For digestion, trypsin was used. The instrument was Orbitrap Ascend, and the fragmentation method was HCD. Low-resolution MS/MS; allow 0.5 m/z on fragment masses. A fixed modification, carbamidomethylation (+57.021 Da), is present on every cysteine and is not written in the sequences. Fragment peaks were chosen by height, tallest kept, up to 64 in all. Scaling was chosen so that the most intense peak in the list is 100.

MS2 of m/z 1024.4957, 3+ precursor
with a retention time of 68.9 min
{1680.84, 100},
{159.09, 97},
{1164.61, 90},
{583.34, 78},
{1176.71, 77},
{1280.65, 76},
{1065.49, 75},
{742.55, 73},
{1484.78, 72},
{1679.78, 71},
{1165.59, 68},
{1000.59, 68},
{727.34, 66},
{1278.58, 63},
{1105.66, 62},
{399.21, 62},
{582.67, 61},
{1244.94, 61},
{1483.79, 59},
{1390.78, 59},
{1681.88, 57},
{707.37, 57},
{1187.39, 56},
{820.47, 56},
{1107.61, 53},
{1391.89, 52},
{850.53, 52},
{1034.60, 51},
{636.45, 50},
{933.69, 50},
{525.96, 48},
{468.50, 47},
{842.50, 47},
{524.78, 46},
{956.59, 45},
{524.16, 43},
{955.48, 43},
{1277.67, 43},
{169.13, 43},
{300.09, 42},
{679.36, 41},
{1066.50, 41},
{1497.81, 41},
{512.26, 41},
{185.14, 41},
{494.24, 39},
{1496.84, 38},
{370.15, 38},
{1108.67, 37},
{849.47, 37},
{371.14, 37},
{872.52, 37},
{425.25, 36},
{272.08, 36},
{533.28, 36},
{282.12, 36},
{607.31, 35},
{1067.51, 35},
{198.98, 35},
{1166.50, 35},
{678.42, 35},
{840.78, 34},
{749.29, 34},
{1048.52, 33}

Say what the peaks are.
159.09: immonium W | 185.14: y1 | 399.21: b3 | 512.26: b4 | 583.34: b5 | 636.45: y5 | 707.37: y6 | 820.47: y7 | 933.69: y8 | 1000.59: y19²⁺ | 1034.60: y9 | 1105.66: y10 | 1107.61: y21²⁺ | 1176.71: y11 | 1187.39: y22²⁺ | 1244.94: y23²⁺ | 1280.65: y24²⁺

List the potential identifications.
VLWLADCDVSDSSCSSLAATLLANHSLR[+10.0083], probability 99%

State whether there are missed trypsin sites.
No.

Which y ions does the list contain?
y1, y5, y6, y7, y8, y9, y10, y11, y19, y21, y22, y23 and y24.

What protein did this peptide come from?
Ribonuclease inhibitor (RNH1, P13489), residues 374 to 401.